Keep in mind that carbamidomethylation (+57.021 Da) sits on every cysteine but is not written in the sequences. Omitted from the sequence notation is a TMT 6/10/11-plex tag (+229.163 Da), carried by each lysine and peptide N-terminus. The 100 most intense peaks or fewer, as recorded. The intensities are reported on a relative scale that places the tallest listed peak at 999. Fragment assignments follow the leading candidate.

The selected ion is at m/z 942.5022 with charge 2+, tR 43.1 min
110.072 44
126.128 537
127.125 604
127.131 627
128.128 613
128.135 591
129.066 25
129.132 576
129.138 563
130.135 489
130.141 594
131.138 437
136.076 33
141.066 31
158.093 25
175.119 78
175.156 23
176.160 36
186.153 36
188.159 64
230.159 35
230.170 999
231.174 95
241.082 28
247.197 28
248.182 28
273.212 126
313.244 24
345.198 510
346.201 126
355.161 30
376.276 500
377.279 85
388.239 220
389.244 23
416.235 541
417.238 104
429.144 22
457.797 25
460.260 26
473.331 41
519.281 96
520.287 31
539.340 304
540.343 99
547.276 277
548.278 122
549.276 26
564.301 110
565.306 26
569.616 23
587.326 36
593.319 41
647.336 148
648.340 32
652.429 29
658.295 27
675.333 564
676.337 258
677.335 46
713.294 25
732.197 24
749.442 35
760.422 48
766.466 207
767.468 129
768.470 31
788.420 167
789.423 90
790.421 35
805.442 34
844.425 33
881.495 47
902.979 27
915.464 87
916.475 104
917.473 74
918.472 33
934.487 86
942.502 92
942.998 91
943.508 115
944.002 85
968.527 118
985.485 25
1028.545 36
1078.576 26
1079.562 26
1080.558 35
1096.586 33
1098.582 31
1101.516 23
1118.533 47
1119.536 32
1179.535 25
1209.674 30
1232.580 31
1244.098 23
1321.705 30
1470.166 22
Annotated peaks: 126.128 = tag reporter; 127.125 = tag reporter; 127.131 = tag reporter; 128.128 = tag reporter; 128.135 = tag reporter; 129.132 = tag reporter; 129.138 = tag reporter; 130.135 = tag reporter; 130.141 = tag reporter; 131.138 = tag reporter; 136.076 = immonium Y; 230.170 = intact tag; 231.174 = intact tag isotope; 345.198 = b1; 346.201 = b1 isotope; 376.276 = y1; 377.279 = y1 isotope; 388.239 = a2; 389.244 = a2 isotope; 416.235 = b2; 417.238 = b2 isotope; 519.281 = a3; 520.287 = a3 isotope; 539.340 = y2; 540.343 = y2 isotope; 547.276 = b3; 548.278 = b3 isotope; 549.276 = b3 2nd isotope; 647.336 = a4; 648.340 = a4 isotope; 652.429 = y3; 675.333 = b4; 676.337 = b4 isotope; 677.335 = b4 2nd isotope; 749.442 = y4-NH3; 760.422 = a5; 766.466 = y4; 767.468 = y4 isotope; 768.470 = y4 2nd isotope; 788.420 = b5; 789.423 = b5 isotope; 790.421 = b5 2nd isotope; 881.495 = y5; 916.475 = b6; 917.473 = b6 isotope; 918.472 = b6 2nd isotope; 942.502 = parent++; 942.998 = parent++ isotope; 943.508 = parent++ 2nd isotope; 944.002 = parent++ 3rd isotope; 968.527 = y6; 1078.576 = y7-H2O; 1079.562 = y7-NH3; 1096.586 = y7; 1101.516 = b8-NH3; 1118.533 = b8; 1119.536 = b8 isotope; 1209.674 = y8; 1232.580 = b9
Candidate: N(deam)AMQIQSDNLYK
Posterior probability: 0.99
Formula: C76[13C]8H136N18[15N]2O26S
Calculated monoisotopic mass: 1882.9864 Da
Explained intensity: 89%
Backbone bonds with an ion: 11 of 11
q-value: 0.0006
Species: Mus musculus
Stretches of unproven order: none

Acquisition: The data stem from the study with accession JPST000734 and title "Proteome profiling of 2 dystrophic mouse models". The sample was sourced from Mus musculus. The sample: strain: C57BL/6 background; material: tibialis anterior muscle; health: mixed: healthy and Duchenne muscular dystrophy models; multiplexed genotypes: wild type, mdx, mdx52 (3 mice each); fraction: IEF fraction 23. The digestion used trypsin. MS/MS on Q Exactive, fragmentation by HCD.